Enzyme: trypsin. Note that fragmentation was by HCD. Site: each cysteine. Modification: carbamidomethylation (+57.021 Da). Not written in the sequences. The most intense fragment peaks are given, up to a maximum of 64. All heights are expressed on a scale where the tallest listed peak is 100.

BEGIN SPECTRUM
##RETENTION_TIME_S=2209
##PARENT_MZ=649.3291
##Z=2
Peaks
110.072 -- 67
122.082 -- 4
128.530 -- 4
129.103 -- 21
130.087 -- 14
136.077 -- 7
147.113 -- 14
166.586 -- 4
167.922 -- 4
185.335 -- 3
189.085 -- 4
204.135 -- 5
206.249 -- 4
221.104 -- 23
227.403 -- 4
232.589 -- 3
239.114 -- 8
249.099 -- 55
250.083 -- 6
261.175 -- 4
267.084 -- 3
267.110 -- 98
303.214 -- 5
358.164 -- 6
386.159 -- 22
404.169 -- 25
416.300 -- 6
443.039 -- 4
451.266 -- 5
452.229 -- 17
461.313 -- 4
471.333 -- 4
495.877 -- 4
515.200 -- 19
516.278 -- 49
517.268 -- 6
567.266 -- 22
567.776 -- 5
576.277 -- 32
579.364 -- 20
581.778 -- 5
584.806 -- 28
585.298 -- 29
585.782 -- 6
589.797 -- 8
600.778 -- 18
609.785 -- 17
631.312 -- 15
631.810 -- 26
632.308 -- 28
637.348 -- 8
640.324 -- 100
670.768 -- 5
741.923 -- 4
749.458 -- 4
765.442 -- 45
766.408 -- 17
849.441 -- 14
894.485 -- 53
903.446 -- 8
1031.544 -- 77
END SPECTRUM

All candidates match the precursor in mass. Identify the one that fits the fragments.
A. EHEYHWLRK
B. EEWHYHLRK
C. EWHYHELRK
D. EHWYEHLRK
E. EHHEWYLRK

Candidate E. Matching the b and y ions to the spectrum gives 8 for A, 5 for B, 5 for C, 8 for D and 12 for E.

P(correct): 99%
Annotation:
147.113: y1+
303.214: y2+
416.300: y3+
579.364: y4+
765.442: y5+
894.485: y6+
1031.544: y7+
516.278: y7++
584.806: y8++
267.110: b2+
404.169: b3+
576.277: b8++
129.103: y1-H2O+
130.087: y1-NH3+
249.099: b2-H2O+
386.159: b3-H2O+
515.200: b4-H2O+
567.266: b8-H2O++
239.114: a2+
640.324: parent-H2O++
110.072: H immonium
136.077: Y immonium